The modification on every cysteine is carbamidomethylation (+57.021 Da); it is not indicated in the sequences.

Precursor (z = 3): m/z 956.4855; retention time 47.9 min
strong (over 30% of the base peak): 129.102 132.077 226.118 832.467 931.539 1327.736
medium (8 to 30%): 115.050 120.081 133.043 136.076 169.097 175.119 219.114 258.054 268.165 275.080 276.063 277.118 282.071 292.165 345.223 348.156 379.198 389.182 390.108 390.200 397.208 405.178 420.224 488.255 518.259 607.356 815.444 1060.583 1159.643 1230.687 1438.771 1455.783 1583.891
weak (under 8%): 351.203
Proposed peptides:
* NCDTGAFELIYKQPAVEVPQYVGIR, 0.99
Modified residues: only the fixed ones | Formula: C129H199N33O39S | Calculated monoisotopic mass: 2866.4324 Da | Error: +0.8 ppm | Cleavages seen: 13 of 24 | Neutral mass: 2866.435 Da | Order not fixed by the main ion series: N1-C2, T4-Y11, P19-Q20, Y21-V22, G23-I24
Peak labels: immonium F 120.08; immonium C(cam) 133.04; immonium Y 136.08; internal PA 169.10; y1 175.12; internal AF 219.11; internal QP 226.12; b2-NH3 258.05; internal PAV 268.17; b2 275.08; internal CD 276.06; internal FE 277.12; internal YK 292.17; y3 345.22; internal AFE 348.16; internal PQY 389.18; b3 390.11; internal FEL 390.20; internal PAVE 397.21; internal GAFE 405.18; internal YKQ 420.22; y5 607.36; y7-NH3 815.44; y7 832.47; y8 931.54; y9 1060.58; y10 1159.64; y11 1230.69; y12 1327.74; y13-NH3 1438.77; y13 1455.78; y14 1583.89

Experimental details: Recorded for this sample: run type: standard. Method used for fragmentation: HCD. These are synthetic peptides, not a digest.